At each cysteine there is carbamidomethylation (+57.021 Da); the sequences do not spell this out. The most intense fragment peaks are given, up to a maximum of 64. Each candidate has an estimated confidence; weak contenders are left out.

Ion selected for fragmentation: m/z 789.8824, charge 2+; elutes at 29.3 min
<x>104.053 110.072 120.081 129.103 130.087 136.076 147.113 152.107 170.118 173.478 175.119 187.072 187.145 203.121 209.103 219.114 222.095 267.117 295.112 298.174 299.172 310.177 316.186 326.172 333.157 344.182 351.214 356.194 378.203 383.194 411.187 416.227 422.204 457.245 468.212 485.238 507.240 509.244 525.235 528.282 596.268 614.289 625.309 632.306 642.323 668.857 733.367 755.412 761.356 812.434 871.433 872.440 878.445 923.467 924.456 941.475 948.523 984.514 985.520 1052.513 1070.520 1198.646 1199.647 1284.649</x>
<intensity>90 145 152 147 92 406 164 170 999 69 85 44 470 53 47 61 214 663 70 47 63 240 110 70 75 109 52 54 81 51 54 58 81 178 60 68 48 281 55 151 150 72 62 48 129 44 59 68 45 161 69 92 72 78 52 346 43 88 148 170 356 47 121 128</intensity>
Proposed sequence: MYK(+86.04)EEGLNAFYK
Confidence: 0.90
Modifications: hydroxyisobutyrylation on K3; Calculated monoisotopic mass: 1577.7436 Da; Bond coverage: 10 of 11; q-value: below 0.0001; Protein match: Solute carrier family 25 member 3 (Slc25a3, Q8VEM8); Protein positions: 202-213; Species: Mus musculus
Fragment assignments:
267.117,a2
136.076,imm(Y)
1070.520,y9
941.475,y8
509.244,b3
310.177,y2
457.245,y3
1052.513,y9-H2O
147.113,y1
812.434,y7
120.081,imm(F)
528.282,y4
129.103,y1-H2O
642.323,y5
1284.649,y10
316.186,internal-K(+86.04)E-CO
344.182,internal-K(+86.04)E
130.087,y1-NH3
104.053,imm(M)
378.203,internal-YK(+86.04)
923.467,y8-H2O
333.157,internal-NAF
295.112,b2
326.172,internal-K(+86.04)E-H2O
755.412,y6
299.172,internal-LNA
219.114,internal-AF
356.194,internal-GLNA
924.456,y8-NH3
187.072,internal-EG

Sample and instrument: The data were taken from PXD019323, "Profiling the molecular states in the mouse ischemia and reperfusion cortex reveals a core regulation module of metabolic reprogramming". Sample origin: Mus musculus. The protease used was trypsin. Which instrument and fragmentation? Q Exactive Plus and HCD.